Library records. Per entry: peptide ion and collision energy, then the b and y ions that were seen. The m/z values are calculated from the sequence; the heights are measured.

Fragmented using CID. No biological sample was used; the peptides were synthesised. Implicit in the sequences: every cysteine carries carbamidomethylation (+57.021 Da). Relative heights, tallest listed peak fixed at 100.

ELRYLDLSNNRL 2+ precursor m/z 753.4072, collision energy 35
243.134 1 b2
288.203 1 y2
399.235 4 b3
402.246 1 y3
416.220 1 y7(2+)
452.250 1 b7(2+)
495.766 1 b8(2+)
516.289 2 y4
554.293 1 y9(2+)
562.298 2 b4
603.321 14 y5
632.344 16 y10(2+)
675.382 4 b5
687.860 25 b11(2+)
688.886 100 y11(2+)
716.405 93 y6
790.409 82 b6
831.432 10 y7
903.493 5 b7
944.516 6 y8
990.525 2 b8
1104.568 2 b9
1107.579 12 y9
1218.611 2 b10
1263.680 1 y10
1374.712 1 b11
1376.765 1 y11

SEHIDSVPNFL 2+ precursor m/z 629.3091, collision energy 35
217.082 1 b2
279.170 4 y2
354.141 1 b3
393.213 1 y3
433.206 1 b8(2+)
467.225 2 b4
490.228 100 b9(2+)
490.266 100 y4
521.272 1 y9(2+)
563.762 51 b10(2+)
582.252 2 b5
585.793 1 y10(2+)
589.334 3 y5
669.284 2 b6
676.366 1 y6
768.352 76 b7
791.393 1 y7
865.405 1 b8
904.477 1 y8
979.448 6 b9
1041.536 1 y9
1126.516 1 b10

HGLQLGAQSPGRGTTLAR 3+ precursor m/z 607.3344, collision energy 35
175.119 1 y1
180.124 1 y3(2+)
195.088 7 b2
218.619 1 b4(2+)
246.156 1 y2
275.161 1 b5(2+)
281.171 1 y5(2+)
303.672 1 b6(2+)
308.172 4 b3
339.190 1 b7(2+)
359.240 1 y3
403.219 1 b8(2+)
416.243 1 y8(2+)
436.230 6 b4
446.735 1 b9(2+)
460.288 1 y4
464.770 3 y9(2+)
495.262 1 b10(2+)
508.286 2 y10(2+)
549.314 7 b5
561.336 2 y5
572.315 3 y11(2+)
601.823 24 b12(2+)
618.357 2 y6
630.334 1 b13(2+)
636.344 35 y13(2+)
677.373 2 b7
692.886 28 y14(2+)
731.381 1 b15(2+)
756.916 45 y15(2+)
774.458 1 y7
787.924 2 b16(2+)
805.432 3 b8
813.458 58 y16(2+)
823.442 6 b17(2+)
831.480 1 y8
841.968 100 y17(2+)
892.464 1 b9
928.532 1 y9
989.516 1 b10
1015.564 1 y10
1046.538 1 b11
1143.623 1 y11
1214.660 1 y12

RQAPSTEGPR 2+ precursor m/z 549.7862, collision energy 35
175.119 10 y1
272.172 2 y2
280.145 1 y5(2+)
285.167 2 b2
329.193 84 y3
356.204 9 b3
372.188 1 y7(2+)
385.693 1 b7(2+)
407.706 1 y8(2+)
453.257 3 b4
458.236 3 y4
471.736 2 y9(2+)
559.283 1 y5
641.337 6 b6
646.315 2 y6
743.368 24 y7
770.379 100 b7
814.405 19 y8
827.401 18 b8
924.453 9 b9
942.464 25 y9

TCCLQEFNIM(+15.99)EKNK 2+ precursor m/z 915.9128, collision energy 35
261.156 5 y2
262.086 5 b2
389.251 22 y3
422.116 27 b3
518.293 27 y4
520.266 7 y8(2+)
535.200 16 b4
663.259 19 b5
665.329 54 y5
705.358 6 y11(2+)
778.413 27 y6
785.374 96 y12(2+)
785.839 96 b12(2+)
792.302 33 b6
842.860 20 b13(2+)
865.389 25 y13(2+)
892.456 76 y7
939.370 19 b7
1039.524 90 y8
1053.413 14 b8
1166.497 54 b9
1168.567 100 y9
1296.625 62 y10
1313.532 9 b10
1409.709 25 y11
1442.575 22 b11
1569.740 15 y12
1570.670 20 b12
1684.713 4 b13

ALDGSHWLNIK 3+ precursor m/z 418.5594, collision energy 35
147.113 1 y1
185.128 14 b2
244.166 1 y4(2+)
260.197 1 y2
291.138 1 b6(2+)
300.155 2 b3
337.205 1 y5(2+)
357.177 1 b4
374.240 1 y3
384.177 1 b7(2+)
440.719 1 b8(2+)
477.761 11 y8(2+)
487.324 1 y4
535.275 100 y9(2+)
554.283 1 b10(2+)
581.268 1 b6
591.817 8 y10(2+)
673.403 1 y5
767.347 1 b7
810.462 1 y6
897.494 1 y7
994.474 1 b9

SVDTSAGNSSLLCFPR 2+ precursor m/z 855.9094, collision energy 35
272.172 17 y2
302.135 2 b3
403.182 7 b4
419.240 50 y3
490.214 4 b5
490.255 4 y8(2+)
561.251 11 b6
575.787 4 y10(2+)
579.271 100 y4
611.306 3 y11(2+)
654.822 8 y12(2+)
692.355 79 y5
705.346 26 y13(2+)
732.316 12 b8
762.859 30 y14(2+)
805.439 28 y6
812.393 3 y15(2+)
819.348 25 b9
892.471 44 y7
906.380 8 b10
979.503 46 y8
1019.464 16 b11
1093.546 26 y9
1132.548 24 b12
1150.567 79 y10
1221.604 45 y11
1292.579 25 b13
1308.636 22 y12
1409.684 3 y13
1439.647 26 b14
1524.711 4 y14
1536.700 5 b15